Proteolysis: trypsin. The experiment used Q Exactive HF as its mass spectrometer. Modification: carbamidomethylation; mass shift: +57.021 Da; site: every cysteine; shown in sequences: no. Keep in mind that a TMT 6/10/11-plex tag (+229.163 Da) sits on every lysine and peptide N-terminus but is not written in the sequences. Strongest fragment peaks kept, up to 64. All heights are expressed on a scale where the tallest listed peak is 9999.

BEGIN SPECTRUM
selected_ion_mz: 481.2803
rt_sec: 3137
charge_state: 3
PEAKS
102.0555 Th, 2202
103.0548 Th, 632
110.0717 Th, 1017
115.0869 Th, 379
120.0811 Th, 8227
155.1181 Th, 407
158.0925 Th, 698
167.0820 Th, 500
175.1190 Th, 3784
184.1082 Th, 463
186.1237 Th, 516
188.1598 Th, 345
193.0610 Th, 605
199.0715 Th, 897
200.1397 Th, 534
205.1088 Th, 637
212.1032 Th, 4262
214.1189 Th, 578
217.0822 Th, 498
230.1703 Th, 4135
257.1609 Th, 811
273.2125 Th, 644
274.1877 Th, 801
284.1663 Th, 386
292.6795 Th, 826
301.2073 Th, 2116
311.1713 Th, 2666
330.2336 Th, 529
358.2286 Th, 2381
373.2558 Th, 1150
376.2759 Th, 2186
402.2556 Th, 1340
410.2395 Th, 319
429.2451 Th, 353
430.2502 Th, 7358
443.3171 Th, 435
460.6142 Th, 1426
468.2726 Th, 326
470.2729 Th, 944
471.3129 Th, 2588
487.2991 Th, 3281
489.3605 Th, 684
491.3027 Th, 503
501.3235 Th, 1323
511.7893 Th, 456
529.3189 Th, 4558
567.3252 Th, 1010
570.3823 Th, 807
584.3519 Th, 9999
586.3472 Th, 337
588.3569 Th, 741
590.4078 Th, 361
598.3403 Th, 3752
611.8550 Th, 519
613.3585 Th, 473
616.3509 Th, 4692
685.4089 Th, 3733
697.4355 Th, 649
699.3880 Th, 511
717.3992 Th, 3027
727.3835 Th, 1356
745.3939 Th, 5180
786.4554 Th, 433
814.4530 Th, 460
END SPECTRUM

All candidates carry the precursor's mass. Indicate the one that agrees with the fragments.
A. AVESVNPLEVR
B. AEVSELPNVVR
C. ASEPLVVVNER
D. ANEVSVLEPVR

B, AEVSELPNVVR.

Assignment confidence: 99%
What each peak is: 584.3519 = y5; 430.2502 = b2; 745.3939 = b5; 616.3509 = b4; 529.3189 = b3; 212.1032 = internal PN; 230.1703 = tag ion; 175.1190 = y1; 598.3403 = b4-H2O; 487.2991 = y4; 717.3992 = a5; 311.1713 = internal PNV; 102.0555 = E immonium; 301.2073 = b1; 727.3835 = b5-H2O; 402.2556 = a2; 501.3235 = a3; 373.2558 = y3; 567.3252 = y5-NH3; 470.2729 = y4-NH3; 199.0715 = internal SE-H2O; 292.6795 = y5^2; 257.1609 = y2-NH3; 274.1877 = y2; 588.3569 = a4; 158.0925 = y1-NH3; 697.4355 = y6; 273.2125 = a1; 214.1189 = internal NV; 186.1237 = internal NV-CO; 217.0822 = internal SE; 184.1082 = internal PN-CO; 284.1663 = y5-NH3^2; 410.2395 = internal PNVV